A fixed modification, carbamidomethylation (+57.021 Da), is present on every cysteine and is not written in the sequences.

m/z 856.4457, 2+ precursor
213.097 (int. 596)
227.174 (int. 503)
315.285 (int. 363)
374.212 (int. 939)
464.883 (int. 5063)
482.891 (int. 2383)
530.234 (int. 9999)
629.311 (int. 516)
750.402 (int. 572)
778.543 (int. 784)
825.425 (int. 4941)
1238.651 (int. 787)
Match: IIM(ox)TNAQVPVVPGYHG
Confidence: probable
Lower-ranked matches: none
Elemental formula: C77H122N20O22S | Precursor error: +0.3 ppm | Protein's organism: Paramecium tetraurelia | Neutral mass: 1710.877 Da
Annotation: [(213.097, "y2"), (227.174, "b2"), (374.212, "b3"), (530.234, "y5"), (629.311, "y6"), (825.425, "y8")]

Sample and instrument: The specimen is from Paramecium tetraurelia. Digestion was done with trypsin. Run on timsTOF Pro 2.